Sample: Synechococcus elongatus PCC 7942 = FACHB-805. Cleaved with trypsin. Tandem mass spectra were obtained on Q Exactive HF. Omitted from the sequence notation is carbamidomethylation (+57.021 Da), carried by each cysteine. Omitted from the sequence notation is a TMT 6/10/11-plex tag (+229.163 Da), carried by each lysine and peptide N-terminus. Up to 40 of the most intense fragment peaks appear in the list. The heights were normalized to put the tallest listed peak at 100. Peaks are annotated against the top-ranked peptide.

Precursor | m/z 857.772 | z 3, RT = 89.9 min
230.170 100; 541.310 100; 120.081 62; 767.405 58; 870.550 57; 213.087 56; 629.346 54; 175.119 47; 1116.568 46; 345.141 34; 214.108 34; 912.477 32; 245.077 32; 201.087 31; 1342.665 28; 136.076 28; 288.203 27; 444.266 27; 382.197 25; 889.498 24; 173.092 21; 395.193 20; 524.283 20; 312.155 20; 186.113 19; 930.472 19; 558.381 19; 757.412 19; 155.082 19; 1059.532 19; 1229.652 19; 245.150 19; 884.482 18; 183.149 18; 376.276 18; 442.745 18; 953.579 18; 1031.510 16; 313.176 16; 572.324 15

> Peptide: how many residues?
Length: 21 residues.

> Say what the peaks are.
y1 at 175.119, y5 at 541.310, y7 at 767.405, y8 at 930.472, y9 at 1031.510, y12 at 1342.665, b2 at 444.266, b3 at 572.324, b4 at 629.346, b6 at 912.477, b8 at 1116.568, b9 at 1229.652, y5-NH3 at 524.283, a6 at 884.482, int GP at 155.082, int TA at 173.092, int PD at 213.087, int PDV at 312.155, imm(F) at 120.081, imm(Y) at 136.076, whole tag at 230.170

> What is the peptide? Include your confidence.
VDQGPWFGLPDVTYPEPPTAR
Reliability: 99%